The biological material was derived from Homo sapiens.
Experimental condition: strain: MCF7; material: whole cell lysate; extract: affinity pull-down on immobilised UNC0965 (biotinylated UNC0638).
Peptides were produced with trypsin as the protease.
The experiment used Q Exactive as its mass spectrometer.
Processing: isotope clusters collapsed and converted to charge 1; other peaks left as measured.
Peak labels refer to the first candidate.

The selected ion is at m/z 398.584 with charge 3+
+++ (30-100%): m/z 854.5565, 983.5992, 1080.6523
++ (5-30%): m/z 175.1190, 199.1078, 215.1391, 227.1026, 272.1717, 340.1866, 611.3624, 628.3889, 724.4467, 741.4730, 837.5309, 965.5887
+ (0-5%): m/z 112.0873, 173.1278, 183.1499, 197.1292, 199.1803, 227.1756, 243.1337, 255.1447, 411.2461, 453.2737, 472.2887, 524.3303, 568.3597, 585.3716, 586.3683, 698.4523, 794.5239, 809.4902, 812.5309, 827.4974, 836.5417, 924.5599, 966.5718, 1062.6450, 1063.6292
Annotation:
- 112.0873: imm(R-NH3)
- 175.1190: y1
- 183.1499: a2
- 199.1078: internal PE-CO
- 199.1803: internal LL-CO
- 215.1391: internal EL-CO
- 227.1026: internal PE
- 227.1756: internal LL
- 243.1337: internal EL
- 255.1447: y2-NH3
- 272.1717: y2
- 340.1866: b3
- 411.2461: y3-NH3
- 453.2737: b4
- 524.3303: y4-NH3
- 611.3624: y5-NH3
- 628.3889: y5
- 724.4467: y6-NH3
- 741.4730: y6
- 836.5417: y7-H2O
- 837.5309: y7-NH3
- 854.5565: y7
- 965.5887: y8-H2O
- 966.5718: y8-NH3
- 983.5992: y8
- 1062.6450: y9-H2O
- 1063.6292: y9-NH3
- 1080.6523: y9
Peptide candidates:
1. IPELLSLRPR (0.99)
Mods: none; Bonds covered: 7 of 9; Organism: Homo sapiens; Observed mass: 1192.730 Da